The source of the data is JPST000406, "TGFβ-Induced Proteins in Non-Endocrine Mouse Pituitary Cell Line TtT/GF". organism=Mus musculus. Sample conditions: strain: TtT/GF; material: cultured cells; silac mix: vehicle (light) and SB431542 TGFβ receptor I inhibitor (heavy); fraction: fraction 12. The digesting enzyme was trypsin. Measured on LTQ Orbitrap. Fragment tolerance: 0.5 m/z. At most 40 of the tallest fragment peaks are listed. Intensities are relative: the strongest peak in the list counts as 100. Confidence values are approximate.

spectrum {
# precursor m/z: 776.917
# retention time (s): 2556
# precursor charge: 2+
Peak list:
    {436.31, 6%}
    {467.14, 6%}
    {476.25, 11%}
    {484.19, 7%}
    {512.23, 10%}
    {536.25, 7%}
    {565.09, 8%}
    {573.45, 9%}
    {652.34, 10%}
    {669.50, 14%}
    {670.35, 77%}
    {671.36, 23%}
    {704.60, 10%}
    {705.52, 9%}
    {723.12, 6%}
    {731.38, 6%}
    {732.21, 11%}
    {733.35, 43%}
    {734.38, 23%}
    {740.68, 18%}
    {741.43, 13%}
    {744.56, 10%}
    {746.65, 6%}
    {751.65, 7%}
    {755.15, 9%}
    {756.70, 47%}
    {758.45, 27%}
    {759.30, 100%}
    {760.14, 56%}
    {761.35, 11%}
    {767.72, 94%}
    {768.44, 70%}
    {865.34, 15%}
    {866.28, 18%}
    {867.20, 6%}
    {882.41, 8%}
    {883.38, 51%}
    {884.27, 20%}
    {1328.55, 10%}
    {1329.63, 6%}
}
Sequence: HSQNGFIVPPPPEK(+6) (probable, 90%)
Molecular formula: C65[13C]6H107N19O20; Theoretical neutral mass: 1551.8141 Da; Intensity explained: 35%; Bond coverage: 6 of 13; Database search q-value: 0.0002; Protein: Sorting nexin-1 (Snx1, Q9WV80); Protein positions: 201-214; Residues the ladder does not order: H1-S2, Q3-N4, G5-F6, I7-V8, P11-K14
Identified fragments:
467.14	b4
476.25	y4
573.45	y5
652.34	y6-H2O
670.35	y6
767.72	p-H2O++
865.34	b8-H2O
882.41	y8
883.38	b8
884.27	b8 M+1
1328.55	y12
1329.63	y12 M+1